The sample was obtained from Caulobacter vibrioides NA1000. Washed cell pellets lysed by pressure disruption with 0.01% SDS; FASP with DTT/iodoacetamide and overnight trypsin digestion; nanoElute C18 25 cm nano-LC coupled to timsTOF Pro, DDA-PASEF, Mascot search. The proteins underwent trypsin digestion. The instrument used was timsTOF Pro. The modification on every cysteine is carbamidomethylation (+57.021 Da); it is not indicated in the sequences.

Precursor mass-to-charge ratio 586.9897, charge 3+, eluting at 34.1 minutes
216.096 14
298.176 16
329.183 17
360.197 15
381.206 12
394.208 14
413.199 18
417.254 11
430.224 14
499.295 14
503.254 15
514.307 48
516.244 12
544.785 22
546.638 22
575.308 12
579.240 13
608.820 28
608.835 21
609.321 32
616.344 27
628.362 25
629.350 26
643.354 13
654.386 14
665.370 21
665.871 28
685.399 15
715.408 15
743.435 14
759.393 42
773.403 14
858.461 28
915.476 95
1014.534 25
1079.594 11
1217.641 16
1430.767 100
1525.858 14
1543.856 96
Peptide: SQLTLTTVGVMNPNKR (65%); else SQLTITTVGVMNPNKR (30%)
Measured neutral mass: 1757.947 Da
Annotated peaks under the best match: y3 = 417.254 | y4 = 514.307 | y5 = 628.362 | y6 = 759.393 | y7 = 858.461 | y8 = 915.476 | y9 = 1014.534 | y11^2+ = 608.820 | y12^2+ = 665.370 | y13 = 1430.767 | y14 = 1543.856 | b2 = 216.096 | b3 = 329.183 | b4 = 430.224 | y14-H2O = 1525.858 | b4-NH3 = 413.199 | y11^2+ isotope = 609.321 | y12^2+ isotope = 665.871